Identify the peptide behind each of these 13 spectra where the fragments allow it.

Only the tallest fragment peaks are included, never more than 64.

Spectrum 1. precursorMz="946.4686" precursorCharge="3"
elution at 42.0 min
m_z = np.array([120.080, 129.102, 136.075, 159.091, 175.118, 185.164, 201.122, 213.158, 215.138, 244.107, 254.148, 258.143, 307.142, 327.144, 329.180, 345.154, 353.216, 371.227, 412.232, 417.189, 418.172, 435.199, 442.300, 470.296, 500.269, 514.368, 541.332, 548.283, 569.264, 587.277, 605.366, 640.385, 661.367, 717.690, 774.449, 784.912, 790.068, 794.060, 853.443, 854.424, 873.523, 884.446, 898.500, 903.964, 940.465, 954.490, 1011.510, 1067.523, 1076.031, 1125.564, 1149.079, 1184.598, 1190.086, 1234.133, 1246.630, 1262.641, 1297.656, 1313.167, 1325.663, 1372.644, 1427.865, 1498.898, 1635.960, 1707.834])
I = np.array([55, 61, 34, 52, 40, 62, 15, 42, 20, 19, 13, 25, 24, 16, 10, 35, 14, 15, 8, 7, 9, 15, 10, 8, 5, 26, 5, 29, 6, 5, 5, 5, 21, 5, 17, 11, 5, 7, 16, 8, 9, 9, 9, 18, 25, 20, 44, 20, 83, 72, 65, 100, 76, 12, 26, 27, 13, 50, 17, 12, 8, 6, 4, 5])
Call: WGTIEVENTTHC[+57.0215]EFAYLRDLLIR as its M+1 isotope 0.99
Bonds covered: 13 of 22
From protein: Septin-9 (SEPTIN9, Q9UHD8)
Precursor neutral mass: 2836.384 Da (M+1 peak)
Peak annotations: 120.08 -> immonium F, 136.08 -> immonium Y, 159.09 -> immonium W, 175.12 -> y(1), 215.14 -> int TI, 244.11 -> b(2), 327.14 -> b(3)-H2O, 345.15 -> b(3), 514.37 -> y(4), 548.28 -> int YLRD, 569.26 -> b(5)-H2O, 587.28 -> b(5), 784.91 -> y(12)^2+, 853.44 -> y(13)^2+, 903.96 -> y(14)^2+, 940.47 -> p-NH3^3+, 954.49 -> y(15)^2+, 1011.51 -> y(16)^2+, 1067.52 -> y(17)-NH3^2+, 1076.03 -> y(17)^2+, 1125.56 -> y(18)^2+, 1190.09 -> y(19)^2+, 1246.63 -> y(20)^2+, 1325.66 -> y(22)^2+

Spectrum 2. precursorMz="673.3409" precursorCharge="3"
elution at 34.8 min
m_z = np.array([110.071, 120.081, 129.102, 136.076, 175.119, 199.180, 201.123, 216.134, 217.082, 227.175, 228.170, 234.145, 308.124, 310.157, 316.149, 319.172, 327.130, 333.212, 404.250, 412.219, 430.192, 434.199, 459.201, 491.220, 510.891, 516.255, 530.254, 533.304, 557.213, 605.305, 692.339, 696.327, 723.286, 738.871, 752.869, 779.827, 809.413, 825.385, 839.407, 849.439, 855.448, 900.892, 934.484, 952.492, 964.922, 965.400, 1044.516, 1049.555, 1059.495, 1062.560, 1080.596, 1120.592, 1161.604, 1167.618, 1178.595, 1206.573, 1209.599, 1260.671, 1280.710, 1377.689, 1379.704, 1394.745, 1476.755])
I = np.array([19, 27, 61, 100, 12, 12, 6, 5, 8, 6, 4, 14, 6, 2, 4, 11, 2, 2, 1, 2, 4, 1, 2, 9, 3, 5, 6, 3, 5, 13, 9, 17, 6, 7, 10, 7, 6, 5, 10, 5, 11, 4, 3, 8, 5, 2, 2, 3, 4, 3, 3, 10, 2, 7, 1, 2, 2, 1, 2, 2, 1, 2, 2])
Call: SGYSEVNLSKLFAGC[+57.0215]AVKS as its M+1 isotope 0.99
Bonds covered: 11 of 18
From protein: DNA polymerase alpha catalytic subunit (POLA1, P09884)
Precursor neutral mass: 2017.001 Da (M+1 peak)
Peak annotations: 120.08 -> immonium F, 136.08 -> immonium Y, 201.12 -> int LS, 216.13 -> y(2)-H2O, 217.08 -> int SE, 228.17 -> int VK, 234.15 -> y(2), 308.12 -> b(3), 316.15 -> int SEV, 333.21 -> y(3), 404.25 -> y(4), 430.19 -> int SEVN, 692.34 -> y(7), 839.41 -> y(8), 855.45 -> y(16)^2+, 934.48 -> y(9)-H2O, 952.49 -> y(9), 1080.60 -> y(10), 1167.62 -> y(11), 1178.60 -> b(11), 1280.71 -> y(12), 1394.75 -> y(13)

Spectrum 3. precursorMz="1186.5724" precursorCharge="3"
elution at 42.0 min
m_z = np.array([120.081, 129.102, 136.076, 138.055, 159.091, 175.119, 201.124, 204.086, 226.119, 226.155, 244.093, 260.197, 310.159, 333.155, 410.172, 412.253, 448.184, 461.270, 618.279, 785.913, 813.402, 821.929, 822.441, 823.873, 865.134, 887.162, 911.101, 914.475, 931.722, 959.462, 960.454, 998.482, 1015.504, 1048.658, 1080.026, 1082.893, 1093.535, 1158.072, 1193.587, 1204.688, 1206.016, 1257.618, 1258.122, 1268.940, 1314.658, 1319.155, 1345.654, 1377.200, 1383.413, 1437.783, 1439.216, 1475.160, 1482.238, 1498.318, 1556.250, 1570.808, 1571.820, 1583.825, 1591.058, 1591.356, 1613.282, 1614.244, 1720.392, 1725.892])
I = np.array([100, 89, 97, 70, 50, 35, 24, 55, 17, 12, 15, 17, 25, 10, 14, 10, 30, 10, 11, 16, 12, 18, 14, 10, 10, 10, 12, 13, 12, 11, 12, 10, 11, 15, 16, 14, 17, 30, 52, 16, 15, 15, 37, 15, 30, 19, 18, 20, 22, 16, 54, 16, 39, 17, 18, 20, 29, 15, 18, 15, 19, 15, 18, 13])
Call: FGQDFSTFLEAGVEMAGQ[+0.9840]APSQEDRAQVVSNLK 0.35; else FGQDFSTFLEAGVEMAGQAPSQEDRAQ[+0.9840]VVSNLK 0.20; else FGQDFSTFLEAGVEMAGQAPSQ[+0.9840]EDRAQVVSNLK 0.20; else FGQDFSTFLEAGVEMAGQAPSQEDRAQVVSN[+0.9840]LK 0.05; else anything else 0.20
Precursor neutral mass: 3556.695 Da
Peak annotations for the first candidate: 120.08 -> immonium F, 129.10 -> y(1)-H2O, 260.20 -> y(2), 333.16 -> b(3), 448.18 -> b(4), 461.27 -> y(4), 785.91 -> y(14)^2+, 914.48 -> y(17)^2+, 1015.50 -> y(19)^2+, 1080.03 -> y(20)^2+, 1158.07 -> y(22)^2+, 1193.59 -> y(23)^2+, 1258.12 -> y(24)^2+, 1314.66 -> y(25)^2+, 1482.24 -> y(28)^2+, 1570.81 -> y(14), 1571.82 -> y(14) isotope, 1613.28 -> y(30)^2+

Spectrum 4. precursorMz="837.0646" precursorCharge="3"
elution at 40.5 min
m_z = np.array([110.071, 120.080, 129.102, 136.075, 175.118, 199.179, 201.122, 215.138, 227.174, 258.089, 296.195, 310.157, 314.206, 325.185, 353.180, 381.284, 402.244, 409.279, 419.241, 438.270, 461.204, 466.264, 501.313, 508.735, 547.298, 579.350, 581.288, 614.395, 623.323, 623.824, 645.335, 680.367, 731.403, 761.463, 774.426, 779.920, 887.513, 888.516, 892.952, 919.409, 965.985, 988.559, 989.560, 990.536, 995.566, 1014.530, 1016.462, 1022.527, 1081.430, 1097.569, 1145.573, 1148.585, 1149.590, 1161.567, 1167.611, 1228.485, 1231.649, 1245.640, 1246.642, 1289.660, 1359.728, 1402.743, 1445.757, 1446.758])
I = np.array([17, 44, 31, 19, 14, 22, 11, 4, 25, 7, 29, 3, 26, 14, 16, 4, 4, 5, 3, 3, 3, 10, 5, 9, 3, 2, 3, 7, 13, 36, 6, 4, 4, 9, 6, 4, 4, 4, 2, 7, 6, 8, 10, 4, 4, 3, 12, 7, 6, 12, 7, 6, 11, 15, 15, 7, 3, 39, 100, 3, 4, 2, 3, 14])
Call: SLHPQENDC[+57.0215]FIGDSFFLVNLR as its M+1 isotope 0.99
Bonds covered: 10 of 20
From protein: E3 ubiquitin-protein ligase E3D (UBE3D, Q7Z6J8)
Precursor neutral mass: 2508.172 Da (M+1 peak)
Peak annotations: 110.07 -> immonium H, 120.08 -> immonium F, 175.12 -> y(1), 201.12 -> b(2), 402.24 -> y(3), 461.20 -> b(8)^2+, 501.31 -> y(4), 614.40 -> y(5), 761.46 -> y(6), 995.57 -> y(8), 1081.43 -> b(9), 1149.59 -> y(10)-H2O, 1167.61 -> y(10)

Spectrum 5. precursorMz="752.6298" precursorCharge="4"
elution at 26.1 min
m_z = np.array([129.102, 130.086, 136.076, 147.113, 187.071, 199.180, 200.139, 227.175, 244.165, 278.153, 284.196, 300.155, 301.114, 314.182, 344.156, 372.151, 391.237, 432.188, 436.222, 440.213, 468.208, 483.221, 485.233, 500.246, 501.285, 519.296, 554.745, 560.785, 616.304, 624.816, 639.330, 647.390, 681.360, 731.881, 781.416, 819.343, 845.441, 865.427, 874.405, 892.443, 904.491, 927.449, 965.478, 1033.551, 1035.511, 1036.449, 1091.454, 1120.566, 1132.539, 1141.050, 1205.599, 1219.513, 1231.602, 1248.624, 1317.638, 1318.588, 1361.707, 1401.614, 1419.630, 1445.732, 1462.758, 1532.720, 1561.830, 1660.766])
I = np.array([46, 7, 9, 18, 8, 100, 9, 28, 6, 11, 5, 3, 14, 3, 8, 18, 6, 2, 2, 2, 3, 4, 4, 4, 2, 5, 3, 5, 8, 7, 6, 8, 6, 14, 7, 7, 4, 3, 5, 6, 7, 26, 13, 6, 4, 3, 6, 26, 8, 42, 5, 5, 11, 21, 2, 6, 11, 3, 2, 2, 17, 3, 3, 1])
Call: ILGENAKPNYGC[+57.0215]QVTIQSEQEKQLMK as its M+1 isotope 0.85; else ILGEN[+0.9840]AKPNYGC[+57.0215]QVTIQSEQEKQLMK 0.10
Bonds covered: 17 of 25
From protein: Activating signal cointegrator 1 complex subunit 3 (ASCC3, Q8N3C0)
Precursor neutral mass: 3006.490 Da (M+1 peak)
Peak annotations for the first candidate: 129.10 -> y(1)-H2O, 130.09 -> y(1)-NH3, 136.08 -> immonium Y, 147.11 -> y(1), 187.07 -> int GE, 199.18 -> a(2), 200.14 -> int AK, 227.18 -> b(2), 278.15 -> y(2), 284.20 -> b(3), 300.16 -> int LGE, 301.11 -> int GEN, 314.18 -> int NAK, 372.15 -> int GENA, 391.24 -> y(3), 432.19 -> int PNYG, 501.29 -> y(4)-H2O, 519.30 -> y(4), 560.79 -> y(9)^2+, 616.30 -> y(10)-NH3^2+, 624.82 -> y(10)^2+, 647.39 -> y(5), 681.36 -> y(11)^2+, 731.88 -> y(12)^2+, 781.42 -> y(13)^2+, 845.44 -> y(14)^2+, 865.43 -> y(22)^3+, 904.49 -> y(7), 927.45 -> y(24)^3+, 1035.51 -> y(17)^2+, 1120.57 -> y(9), 1132.54 -> y(19)-NH3^2+, 1141.05 -> y(19)^2+, 1231.60 -> y(10)-NH3, 1248.62 -> y(10), 1361.71 -> y(11), 1445.73 -> y(12)-NH3, 1462.76 -> y(12), 1561.83 -> y(13)

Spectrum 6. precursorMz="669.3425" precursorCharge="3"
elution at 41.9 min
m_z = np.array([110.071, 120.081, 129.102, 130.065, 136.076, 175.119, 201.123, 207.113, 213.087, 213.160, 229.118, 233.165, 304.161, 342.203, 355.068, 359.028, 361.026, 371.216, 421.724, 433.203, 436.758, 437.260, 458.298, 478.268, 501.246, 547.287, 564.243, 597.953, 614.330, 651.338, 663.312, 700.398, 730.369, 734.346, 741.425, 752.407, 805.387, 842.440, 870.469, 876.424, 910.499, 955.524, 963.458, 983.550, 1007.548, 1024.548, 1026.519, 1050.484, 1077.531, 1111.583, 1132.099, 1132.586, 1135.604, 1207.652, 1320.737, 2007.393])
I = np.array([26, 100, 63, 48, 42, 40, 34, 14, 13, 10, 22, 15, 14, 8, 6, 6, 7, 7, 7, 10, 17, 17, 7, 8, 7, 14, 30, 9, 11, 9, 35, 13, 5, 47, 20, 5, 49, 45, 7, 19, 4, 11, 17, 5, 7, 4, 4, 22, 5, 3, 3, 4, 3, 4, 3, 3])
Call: DLIKDWALSSAAAVMEER as its M+1 isotope 0.99
Bonds covered: 13 of 17
From protein: Centrosomal protein of 170 kDa (CEP170, Q5SW79)
Precursor neutral mass: 2005.006 Da (M+1 peak)
Peak annotations: 175.12 -> y(1), 201.12 -> a(2), 229.12 -> b(2), 304.16 -> y(2), 342.20 -> b(3), 421.72 -> b(7)^2+, 433.20 -> y(3), 478.27 -> b(8)^2+, 501.25 -> int KDWA, 564.24 -> y(4), 663.31 -> y(5), 734.35 -> y(6), 805.39 -> y(7), 842.44 -> b(7), 876.42 -> y(8), 955.52 -> b(8), 963.46 -> y(9), 1024.55 -> b(9)-H2O, 1050.48 -> y(10), 1111.58 -> b(10)-H2O

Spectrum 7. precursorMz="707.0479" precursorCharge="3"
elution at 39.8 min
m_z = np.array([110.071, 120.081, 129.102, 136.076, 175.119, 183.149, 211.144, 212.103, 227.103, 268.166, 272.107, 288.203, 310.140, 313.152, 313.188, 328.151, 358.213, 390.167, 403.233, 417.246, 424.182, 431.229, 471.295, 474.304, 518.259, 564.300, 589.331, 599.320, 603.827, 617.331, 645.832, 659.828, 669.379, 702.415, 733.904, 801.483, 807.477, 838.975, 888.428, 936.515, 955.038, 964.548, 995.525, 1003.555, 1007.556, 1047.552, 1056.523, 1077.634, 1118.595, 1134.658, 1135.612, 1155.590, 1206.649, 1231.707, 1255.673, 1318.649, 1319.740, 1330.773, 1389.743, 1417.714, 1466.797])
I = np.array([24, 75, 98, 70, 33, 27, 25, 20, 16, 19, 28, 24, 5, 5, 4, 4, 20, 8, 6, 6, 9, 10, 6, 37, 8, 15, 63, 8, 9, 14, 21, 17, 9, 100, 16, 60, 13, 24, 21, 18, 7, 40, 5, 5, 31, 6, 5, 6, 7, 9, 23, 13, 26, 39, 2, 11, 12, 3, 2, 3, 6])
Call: C[+39.9949]KPEYKVPGLYVIDSIVR 0.75; else anything else 0.25
Precursor neutral mass: 2118.122 Da
Peak annotations: 136.08 -> immonium Y, 175.12 -> y(1), 227.10 -> int PE, 268.17 -> int PGL, 272.11 -> b(2), 390.17 -> int PEY, 431.23 -> int PGLY, 474.30 -> y(4), 518.26 -> int KPEY, 589.33 -> y(5), 617.33 -> int PEYKV, 659.83 -> b(11)^2+, 702.42 -> y(6), 801.48 -> y(7), 888.43 -> b(7), 964.55 -> y(8), 1077.63 -> y(9), 1134.66 -> y(10), 1155.59 -> b(10), 1231.71 -> y(11), 1318.65 -> b(11), 1330.77 -> y(12), 1417.71 -> b(12)

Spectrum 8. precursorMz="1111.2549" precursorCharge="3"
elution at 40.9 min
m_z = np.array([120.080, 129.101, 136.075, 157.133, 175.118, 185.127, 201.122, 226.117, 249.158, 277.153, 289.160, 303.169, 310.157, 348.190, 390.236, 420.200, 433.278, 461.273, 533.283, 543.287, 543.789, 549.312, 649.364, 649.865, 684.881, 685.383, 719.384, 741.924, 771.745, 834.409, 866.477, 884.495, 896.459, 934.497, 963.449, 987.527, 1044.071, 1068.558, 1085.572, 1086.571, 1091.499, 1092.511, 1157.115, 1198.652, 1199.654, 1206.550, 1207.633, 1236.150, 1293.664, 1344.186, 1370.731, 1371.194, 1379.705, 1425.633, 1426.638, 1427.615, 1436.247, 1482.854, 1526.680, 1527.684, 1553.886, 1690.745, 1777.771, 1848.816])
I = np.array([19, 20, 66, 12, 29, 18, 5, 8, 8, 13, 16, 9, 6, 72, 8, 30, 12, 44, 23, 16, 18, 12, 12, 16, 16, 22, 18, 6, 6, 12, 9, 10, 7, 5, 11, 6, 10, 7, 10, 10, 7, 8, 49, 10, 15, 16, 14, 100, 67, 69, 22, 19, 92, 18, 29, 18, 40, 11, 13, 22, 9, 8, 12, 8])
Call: ALYLIATN[+0.9840]GTPELQNPEKLSPIFRDFLNR 0.99
Bonds covered: 15 of 28
From protein: Serine/threonine-protein kinase PAK 2 (PAK2, Q13177)
Precursor neutral mass: 3330.743 Da
Peak annotations: 120.08 -> immonium F, 136.08 -> immonium Y, 157.13 -> a(2), 175.12 -> y(1), 185.13 -> b(2), 201.12 -> int LS, 249.16 -> int LY-CO, 277.15 -> int LY, 289.16 -> y(2), 348.19 -> b(3), 390.24 -> int LYL, 433.28 -> a(4), 461.27 -> b(4), 549.31 -> y(4), 866.48 -> y(14)^2+, 987.53 -> y(16)^2+, 1044.07 -> y(17)^2+, 1157.12 -> y(19)^2+, 1207.63 -> y(20)^2+, 1236.15 -> y(21)^2+, 1293.66 -> y(22)^2+, 1344.19 -> y(23)^2+, 1371.19 -> y(24)-NH3^2+, 1379.71 -> y(24)^2+, 1436.25 -> y(25)^2+

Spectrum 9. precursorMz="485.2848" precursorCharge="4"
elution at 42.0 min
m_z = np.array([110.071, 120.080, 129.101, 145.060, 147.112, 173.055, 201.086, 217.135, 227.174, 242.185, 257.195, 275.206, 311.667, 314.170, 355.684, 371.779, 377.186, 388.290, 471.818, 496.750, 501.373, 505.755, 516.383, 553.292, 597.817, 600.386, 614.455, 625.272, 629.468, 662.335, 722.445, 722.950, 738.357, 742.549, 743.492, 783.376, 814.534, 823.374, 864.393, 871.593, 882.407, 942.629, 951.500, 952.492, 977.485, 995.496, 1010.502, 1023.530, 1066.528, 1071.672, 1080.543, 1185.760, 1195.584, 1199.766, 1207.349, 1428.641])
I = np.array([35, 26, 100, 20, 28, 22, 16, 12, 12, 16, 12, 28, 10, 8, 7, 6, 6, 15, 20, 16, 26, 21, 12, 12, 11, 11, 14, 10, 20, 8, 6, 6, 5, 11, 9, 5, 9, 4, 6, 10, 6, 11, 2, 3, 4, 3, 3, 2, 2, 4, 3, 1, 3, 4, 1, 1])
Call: DGALHMIGSLAEILLKKK as its M+1 isotope 0.99
Bonds covered: 12 of 17
From protein: Importin-7 (IPO7, O95373)
Precursor neutral mass: 1937.110 Da (M+1 peak)
Peak annotations: 110.07 -> immonium H, 129.10 -> y(1)-H2O, 145.06 -> a(2), 147.11 -> y(1), 173.06 -> b(2), 201.09 -> int AE, 227.17 -> int IL, 242.19 -> int LK, 257.20 -> y(2)-H2O, 275.21 -> y(2), 314.17 -> int LAE, 371.78 -> y(6)^2+, 471.82 -> y(8)^2+, 516.38 -> y(4), 600.39 -> y(11)^2+, 625.27 -> b(6), 629.47 -> y(5), 722.45 -> y(13)^2+, 722.95 -> y(13)^2+ isotope, 738.36 -> b(7), 742.55 -> y(6), 864.39 -> b(9)-H2O, 871.59 -> y(7), 882.41 -> b(9), 942.63 -> y(8), 977.49 -> b(10)-H2O, 995.50 -> b(10), 1066.53 -> b(11), 1199.77 -> y(11)

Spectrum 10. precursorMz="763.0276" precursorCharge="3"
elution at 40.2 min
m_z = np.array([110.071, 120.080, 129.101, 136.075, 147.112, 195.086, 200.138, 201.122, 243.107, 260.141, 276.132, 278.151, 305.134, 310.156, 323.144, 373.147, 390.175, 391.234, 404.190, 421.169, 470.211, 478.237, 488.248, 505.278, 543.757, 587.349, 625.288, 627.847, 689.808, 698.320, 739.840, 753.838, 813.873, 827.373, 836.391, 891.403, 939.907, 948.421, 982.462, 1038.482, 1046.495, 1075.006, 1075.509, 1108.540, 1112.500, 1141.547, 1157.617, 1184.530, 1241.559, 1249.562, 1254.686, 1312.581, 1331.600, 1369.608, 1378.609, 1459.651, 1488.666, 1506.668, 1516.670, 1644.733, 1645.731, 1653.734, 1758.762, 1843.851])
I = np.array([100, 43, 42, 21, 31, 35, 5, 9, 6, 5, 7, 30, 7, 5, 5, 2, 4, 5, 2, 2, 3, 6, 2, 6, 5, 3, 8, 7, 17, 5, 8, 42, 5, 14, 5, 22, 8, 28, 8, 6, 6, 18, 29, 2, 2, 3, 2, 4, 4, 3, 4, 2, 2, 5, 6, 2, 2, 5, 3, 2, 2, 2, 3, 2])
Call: HGQFTLRDMYEQFQNIMK as its M+1 isotope 0.99
Bonds covered: 14 of 17
From protein: Signal recognition particle subunit SRP54 (SRP54, P61011)
Precursor neutral mass: 2286.061 Da (M+1 peak)
Peak annotations: 110.07 -> immonium H, 120.08 -> immonium F, 129.10 -> y(1)-H2O, 136.08 -> immonium Y, 147.11 -> y(1), 195.09 -> b(2), 243.11 -> int QN, 260.14 -> y(2)-H2O, 276.13 -> int QF, 278.15 -> y(2), 305.13 -> b(3)-H2O, 323.14 -> b(3), 390.18 -> int FQN, 391.23 -> y(3), 404.19 -> int QFQ, 421.17 -> int YEQ, 470.21 -> b(4), 478.24 -> b(8)^2+, 488.25 -> y(4)-NH3, 505.28 -> y(4), 543.76 -> b(9)^2+, 625.29 -> b(10)^2+, 689.81 -> b(11)^2+, 753.84 -> b(12)^2+, 827.37 -> b(13)^2+, 891.40 -> b(14)^2+, 939.91 -> b(15)-NH3^2+, 948.42 -> b(15)^2+, 982.46 -> y(15)^2+, 1046.50 -> y(16)^2+, 1075.01 -> y(17)^2+, 1075.51 -> y(17)^2+ isotope, 1249.56 -> b(10), 1331.60 -> y(10), 1378.61 -> b(11), 1488.67 -> b(12)-H2O, 1506.67 -> b(12), 1653.73 -> b(13)

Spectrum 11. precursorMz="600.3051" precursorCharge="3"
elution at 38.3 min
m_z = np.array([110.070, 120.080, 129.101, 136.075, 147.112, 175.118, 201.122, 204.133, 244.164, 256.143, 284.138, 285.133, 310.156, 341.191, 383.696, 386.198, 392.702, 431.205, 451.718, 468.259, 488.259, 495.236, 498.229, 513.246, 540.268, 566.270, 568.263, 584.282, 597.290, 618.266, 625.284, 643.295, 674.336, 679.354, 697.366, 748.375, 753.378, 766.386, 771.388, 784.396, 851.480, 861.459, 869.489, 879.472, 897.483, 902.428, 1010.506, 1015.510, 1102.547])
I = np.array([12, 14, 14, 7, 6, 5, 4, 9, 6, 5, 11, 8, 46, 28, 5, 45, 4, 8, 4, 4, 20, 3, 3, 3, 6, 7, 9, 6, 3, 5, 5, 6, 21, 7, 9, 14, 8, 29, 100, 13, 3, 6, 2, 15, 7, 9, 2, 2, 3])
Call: unknown
Precursor neutral mass: 1797.893 Da

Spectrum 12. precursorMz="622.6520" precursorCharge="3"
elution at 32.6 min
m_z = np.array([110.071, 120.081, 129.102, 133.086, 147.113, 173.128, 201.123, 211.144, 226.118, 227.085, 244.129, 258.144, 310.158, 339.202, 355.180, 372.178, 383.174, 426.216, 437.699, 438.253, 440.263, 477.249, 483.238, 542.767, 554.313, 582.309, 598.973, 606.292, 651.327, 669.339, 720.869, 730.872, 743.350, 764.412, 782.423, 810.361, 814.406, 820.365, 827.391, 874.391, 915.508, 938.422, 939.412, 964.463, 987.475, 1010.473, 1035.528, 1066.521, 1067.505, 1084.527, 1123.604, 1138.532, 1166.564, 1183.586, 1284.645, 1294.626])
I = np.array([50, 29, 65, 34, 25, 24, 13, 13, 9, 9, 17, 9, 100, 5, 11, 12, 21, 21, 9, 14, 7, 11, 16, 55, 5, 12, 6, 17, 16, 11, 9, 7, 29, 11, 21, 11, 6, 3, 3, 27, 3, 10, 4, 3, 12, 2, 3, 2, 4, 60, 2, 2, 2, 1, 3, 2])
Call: AK[+226.0776]GVSIPLMHEAMQK 0.70; else anything else 0.30
Precursor neutral mass: 1864.934 Da
Peak annotations: 110.07 -> immonium H, 129.10 -> y(1)-H2O, 147.11 -> y(1), 173.13 -> int SI-CO, 201.12 -> int SI, 211.14 -> int IP, 226.12 -> int GVS-H2O, 244.13 -> int GVS, 258.14 -> y(2)-NH3, 372.18 -> y(6)^2+, 426.22 -> b(2), 437.70 -> y(7)^2+, 477.25 -> y(4), 483.24 -> b(3), 542.77 -> y(9)^2+, 554.31 -> a(4), 582.31 -> b(4), 598.97 -> y(14)^3+, 606.29 -> y(5), 651.33 -> b(5)-H2O, 669.34 -> b(5), 720.87 -> y(13)^2+, 730.87 -> b(12)^2+, 743.35 -> y(6), 764.41 -> b(6)-H2O, 782.42 -> b(6), 874.39 -> y(7), 987.48 -> y(8), 1066.52 -> y(9)-H2O, 1067.51 -> y(9)-NH3, 1084.53 -> y(9), 1123.60 -> b(9), 1284.65 -> y(11)

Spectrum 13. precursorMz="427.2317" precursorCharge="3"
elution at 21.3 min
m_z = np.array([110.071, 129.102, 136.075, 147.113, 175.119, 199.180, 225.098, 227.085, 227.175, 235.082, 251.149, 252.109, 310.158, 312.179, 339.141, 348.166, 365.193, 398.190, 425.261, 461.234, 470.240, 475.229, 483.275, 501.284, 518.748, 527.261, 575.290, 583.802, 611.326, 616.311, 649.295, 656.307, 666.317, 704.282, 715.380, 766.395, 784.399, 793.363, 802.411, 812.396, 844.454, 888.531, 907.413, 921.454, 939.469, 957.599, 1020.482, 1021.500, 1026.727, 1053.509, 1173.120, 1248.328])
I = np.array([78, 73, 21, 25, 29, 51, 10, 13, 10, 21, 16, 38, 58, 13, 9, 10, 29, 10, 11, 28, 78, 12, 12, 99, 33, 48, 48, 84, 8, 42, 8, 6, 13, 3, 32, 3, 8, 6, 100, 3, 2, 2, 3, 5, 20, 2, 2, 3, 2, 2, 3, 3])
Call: ILNHSVDK[+226.0776]K 0.75; else IINHSVDK[+226.0776]K 0.15
Precursor neutral mass: 1278.673 Da
Peak annotations for the first candidate: 110.07 -> immonium H, 129.10 -> y(1)-H2O, 147.11 -> y(1), 199.18 -> a(2), 225.10 -> int HS, 227.18 -> b(2), 251.15 -> y(2)^2+, 252.11 -> int NH, 339.14 -> int NHS, 365.19 -> int LNH, 461.23 -> y(6)-H2O^2+, 470.24 -> y(6)^2+, 483.28 -> y(2)-H2O, 501.28 -> y(2), 518.75 -> y(7)-NH3^2+, 527.26 -> y(7)^2+, 575.29 -> y(8)-NH3^2+, 583.80 -> y(8)^2+, 616.31 -> y(3), 656.31 -> int SVDK[+226.0776], 715.38 -> y(4), 784.40 -> y(5)-H2O, 802.41 -> y(5), 921.45 -> y(6)-H2O, 939.47 -> y(6), 1053.51 -> y(7)

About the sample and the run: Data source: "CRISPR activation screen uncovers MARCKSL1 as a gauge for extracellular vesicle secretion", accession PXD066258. Organism(s): Homo sapiens. The protease here was trypsin. Fragmentation was carried out by HCD.